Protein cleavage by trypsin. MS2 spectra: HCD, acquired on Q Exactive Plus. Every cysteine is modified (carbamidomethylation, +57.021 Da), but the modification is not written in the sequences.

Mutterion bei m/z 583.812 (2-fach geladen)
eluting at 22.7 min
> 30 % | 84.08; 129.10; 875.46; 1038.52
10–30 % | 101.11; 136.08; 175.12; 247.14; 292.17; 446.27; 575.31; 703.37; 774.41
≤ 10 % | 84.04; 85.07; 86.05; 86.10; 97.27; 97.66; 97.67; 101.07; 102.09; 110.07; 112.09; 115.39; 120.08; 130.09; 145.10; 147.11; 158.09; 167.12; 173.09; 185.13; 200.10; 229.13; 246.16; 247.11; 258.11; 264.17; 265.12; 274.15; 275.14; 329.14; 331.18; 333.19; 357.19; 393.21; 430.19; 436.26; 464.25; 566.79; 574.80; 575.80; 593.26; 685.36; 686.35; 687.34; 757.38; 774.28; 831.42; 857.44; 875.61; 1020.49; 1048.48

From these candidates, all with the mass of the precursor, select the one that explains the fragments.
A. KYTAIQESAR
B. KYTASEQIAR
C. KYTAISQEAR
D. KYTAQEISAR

Option D, KYTAQEISAR. b and y ions matched: 10 for A, 9 for B, 9 for C and 12 for D.

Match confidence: 99%
Matched peaks:
84.04  imm. E-H2O
84.08  imm. K-NH3
86.10  imm. L/I
101.07  imm. Q
101.11  a1+
112.09  imm. R-NH3
136.08  imm. Y
145.10  TA-CO internal
158.09  y1-NH3+
173.09  TA internal
175.12  y1+
200.10  AQ internal
229.13  y2-NH3+
246.16  y2+
247.11  YT-H2O internal
258.11  QE internal
264.17  a2+
265.12  YT internal
274.15  b2-H2O+
275.14  b2-NH3+
292.17  b2+
329.14  AQE internal
333.19  y3+
393.21  b3+
430.19  TAQE internal
436.26  a4+
446.27  y4+
464.25  b4+
574.80  precursor-H2O++
575.31  y5+
685.36  y6-H2O+
686.35  y6-NH3+
703.37  y6+
757.38  y7-NH3+
774.41  y7+
857.44  y8-H2O+
875.46  y8+
1038.52  y9+